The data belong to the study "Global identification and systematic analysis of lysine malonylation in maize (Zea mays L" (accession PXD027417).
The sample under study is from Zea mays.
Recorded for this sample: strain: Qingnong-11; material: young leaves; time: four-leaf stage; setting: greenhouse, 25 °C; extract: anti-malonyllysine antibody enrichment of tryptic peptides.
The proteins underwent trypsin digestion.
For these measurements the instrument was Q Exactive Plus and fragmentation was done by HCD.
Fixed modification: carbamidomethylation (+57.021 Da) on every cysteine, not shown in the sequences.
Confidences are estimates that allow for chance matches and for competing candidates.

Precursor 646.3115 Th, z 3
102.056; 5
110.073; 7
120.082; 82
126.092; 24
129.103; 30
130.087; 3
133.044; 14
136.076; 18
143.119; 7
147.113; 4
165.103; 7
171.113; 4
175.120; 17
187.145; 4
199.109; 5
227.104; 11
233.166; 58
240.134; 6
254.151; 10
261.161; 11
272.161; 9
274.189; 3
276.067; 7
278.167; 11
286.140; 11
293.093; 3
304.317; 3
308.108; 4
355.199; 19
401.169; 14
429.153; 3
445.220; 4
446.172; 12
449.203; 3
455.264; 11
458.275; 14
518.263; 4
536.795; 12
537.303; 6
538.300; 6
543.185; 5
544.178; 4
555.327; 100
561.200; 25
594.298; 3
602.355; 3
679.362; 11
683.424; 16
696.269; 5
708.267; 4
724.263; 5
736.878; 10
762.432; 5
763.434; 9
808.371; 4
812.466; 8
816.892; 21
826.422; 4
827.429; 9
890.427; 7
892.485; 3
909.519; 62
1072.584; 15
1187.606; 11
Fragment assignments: 102.056 (immonium E), 120.082 (immonium F), 133.044 (immonium C(cam)), 136.076 (immonium Y), 175.120 (y1), 199.109 (int. PE-CO), 227.104 (int. PE), 233.166 (a2), 261.161 (b2), 274.189 (y2), 276.067 (int. CD), 278.167 (y5^2), 308.108 (int. FC), 355.199 (int. PEK), 455.264 (y8^2), 458.275 (y4), 518.263 (int. YPEK), 536.795 (y9^2), 537.303 (y9^2 iso1), 538.300 (y5-NH3), 555.327 (y5), 683.424 (y6), 812.466 (y7), 892.485 (y8-NH3), 909.519 (y8), 1072.584 (y9), 1187.606 (y10)
Top hit: LFCDK[Malonyl]DYPEKPPSVR (0.99)
Mods: malonylation on K5
Mass error: +4.6 ppm
Share of listed intensity explained: 64%
Bond coverage: 10 of 14
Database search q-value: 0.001
Measured neutral mass: 1935.913 Da
Residues the ladder does not order: L1-F2, C3-K5, P12-S13